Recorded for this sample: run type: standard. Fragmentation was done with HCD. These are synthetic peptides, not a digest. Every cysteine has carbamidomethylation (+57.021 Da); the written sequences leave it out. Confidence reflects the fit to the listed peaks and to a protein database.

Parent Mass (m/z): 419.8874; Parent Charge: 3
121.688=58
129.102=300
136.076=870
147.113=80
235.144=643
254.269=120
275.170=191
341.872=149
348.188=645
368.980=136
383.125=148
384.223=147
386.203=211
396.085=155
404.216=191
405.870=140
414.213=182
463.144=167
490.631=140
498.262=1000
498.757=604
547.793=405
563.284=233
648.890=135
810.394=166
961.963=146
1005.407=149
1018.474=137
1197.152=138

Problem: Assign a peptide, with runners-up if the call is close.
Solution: YVGKDYKEQK
Probability: 99%

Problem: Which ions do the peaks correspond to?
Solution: 129.10 y1-H2O; 136.08 immonium Y; 147.11 y1; 235.14 a2; 275.17 y2; 348.19 y5++; 386.20 y3-H2O; 404.22 y3; 414.21 parent-NH3+++; 498.26 y8++; 547.79 y9++; 563.28 b5; 810.39 y6

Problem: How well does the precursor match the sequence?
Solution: Using the theoretical m/z of 419.8873, one obtains an error of +0.2 ppm.

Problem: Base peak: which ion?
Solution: The annotation at m/z 498.262 is y8++, which stands for the last 8 residues (GKDYKEQK), charge 2+.

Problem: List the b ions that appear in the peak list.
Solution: b5.